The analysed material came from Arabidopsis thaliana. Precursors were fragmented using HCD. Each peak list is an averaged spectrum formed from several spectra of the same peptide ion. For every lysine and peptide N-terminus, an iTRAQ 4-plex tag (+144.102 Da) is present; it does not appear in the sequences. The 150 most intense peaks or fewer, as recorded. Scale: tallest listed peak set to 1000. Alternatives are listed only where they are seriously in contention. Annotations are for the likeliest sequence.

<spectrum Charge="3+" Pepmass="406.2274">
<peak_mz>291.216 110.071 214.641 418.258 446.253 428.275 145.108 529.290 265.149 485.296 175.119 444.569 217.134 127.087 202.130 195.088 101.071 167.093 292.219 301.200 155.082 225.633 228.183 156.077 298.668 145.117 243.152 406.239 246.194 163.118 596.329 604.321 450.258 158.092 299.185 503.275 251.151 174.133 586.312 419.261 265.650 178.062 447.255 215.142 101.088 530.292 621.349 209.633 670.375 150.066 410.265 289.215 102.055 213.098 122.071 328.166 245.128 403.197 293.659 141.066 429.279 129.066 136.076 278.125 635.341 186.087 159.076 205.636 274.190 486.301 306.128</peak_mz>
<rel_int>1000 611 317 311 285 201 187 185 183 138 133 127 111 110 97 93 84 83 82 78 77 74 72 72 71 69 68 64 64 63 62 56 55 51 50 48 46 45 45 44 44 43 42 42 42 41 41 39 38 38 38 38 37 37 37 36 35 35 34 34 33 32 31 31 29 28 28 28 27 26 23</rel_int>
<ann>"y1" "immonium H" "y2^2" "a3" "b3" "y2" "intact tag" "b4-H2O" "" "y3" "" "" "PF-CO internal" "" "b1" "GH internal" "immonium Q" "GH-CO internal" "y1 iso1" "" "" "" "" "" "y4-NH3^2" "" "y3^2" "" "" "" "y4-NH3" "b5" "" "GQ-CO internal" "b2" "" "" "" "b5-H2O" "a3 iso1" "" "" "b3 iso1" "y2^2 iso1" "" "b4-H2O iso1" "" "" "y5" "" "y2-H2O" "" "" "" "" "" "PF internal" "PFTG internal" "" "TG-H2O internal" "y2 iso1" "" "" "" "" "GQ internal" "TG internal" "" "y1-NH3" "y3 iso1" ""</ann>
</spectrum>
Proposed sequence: GPFTGQGHK, probability 99%
PTMs: only the fixed ones
Theoretical neutral mass: 1215.6604 Da
Intensity explained: 70%
Organism: Arabidopsis thaliana
Stretches of unproven order: none